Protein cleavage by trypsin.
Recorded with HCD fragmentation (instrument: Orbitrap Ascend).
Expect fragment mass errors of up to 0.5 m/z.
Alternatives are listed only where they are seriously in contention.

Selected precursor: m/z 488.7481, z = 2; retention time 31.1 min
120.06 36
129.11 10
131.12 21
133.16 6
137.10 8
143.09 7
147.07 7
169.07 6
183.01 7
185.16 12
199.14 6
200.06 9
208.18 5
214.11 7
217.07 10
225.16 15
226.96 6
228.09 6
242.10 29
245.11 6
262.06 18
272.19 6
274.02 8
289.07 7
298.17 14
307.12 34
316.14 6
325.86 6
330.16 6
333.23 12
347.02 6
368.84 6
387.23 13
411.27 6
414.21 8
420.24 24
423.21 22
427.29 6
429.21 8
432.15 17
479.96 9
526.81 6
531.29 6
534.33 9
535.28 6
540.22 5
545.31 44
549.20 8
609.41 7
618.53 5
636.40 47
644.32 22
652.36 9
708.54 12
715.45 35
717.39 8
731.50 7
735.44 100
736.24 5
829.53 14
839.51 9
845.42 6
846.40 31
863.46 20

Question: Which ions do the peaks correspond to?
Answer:
| m/z | ion |
|---|---|
| 185.16 | y1 +R[Label:13C(6)15N(4)] |
| 272.19 | y2 +S |
| 545.31 | y4 +LC[Carbamidomethyl] |
| 644.32 | y5 +V |
| 715.45 | y6 +A |
| 829.53 | y7 +N |
| 262.06 | b2 +FN |
| 333.23 | b3 +A |
| 245.11 | b2-NH3 |
| 316.14 | b3-NH3 |
| 432.15 | y3 or b4 |
| 479.96 | parent-H2O^2+ |

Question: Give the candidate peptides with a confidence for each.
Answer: FNAVLC[Carbamidomethyl]SR[Label:13C(6)15N(4)]
ID confidence: very strong, 99%

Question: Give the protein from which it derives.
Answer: Annexin A11 (ANXA11, P50995), residues 379 to 386.